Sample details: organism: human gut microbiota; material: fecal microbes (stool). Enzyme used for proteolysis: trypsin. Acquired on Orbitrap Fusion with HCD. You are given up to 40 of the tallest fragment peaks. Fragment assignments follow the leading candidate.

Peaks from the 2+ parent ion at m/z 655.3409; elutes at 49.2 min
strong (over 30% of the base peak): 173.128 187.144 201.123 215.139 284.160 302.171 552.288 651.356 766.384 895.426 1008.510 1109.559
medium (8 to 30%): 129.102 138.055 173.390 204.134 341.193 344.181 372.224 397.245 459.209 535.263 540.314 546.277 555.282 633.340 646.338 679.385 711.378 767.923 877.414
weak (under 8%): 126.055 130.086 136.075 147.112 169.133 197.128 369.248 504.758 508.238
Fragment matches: 552.288: y5, 173.128: a2, 895.426: y8, 201.123: b2, 766.384: y7, 187.144: internal-LT-28, 284.160: b3-18, 651.356: y6, 302.171: b3, 215.139: internal-LT, 1109.559: y10, 1008.510: y9, 341.193: y3, 397.245: b4-18, 555.282: y10^2+, 646.338: precursor-18^2+, 877.414: y8-18, 129.102: y1-18, 535.263: y5-17, 459.209: internal-TLED, 204.134: y2, 344.181: internal-TLE, 546.277: y10-18^2+, 130.086: y1-17, 147.112: y1, 169.133: internal-VP-28, 197.128: internal-VP, 504.758: y9^2+
Possible peptides:
1. SLTLEDVPNHGK (99%)
Modifications: none | Chemical formula: C56H92N16O20 | Mass error: -0.1 ppm | Intensity explained: 89% | Bond coverage: 9 of 11 | Neutral mass: 1308.667 Da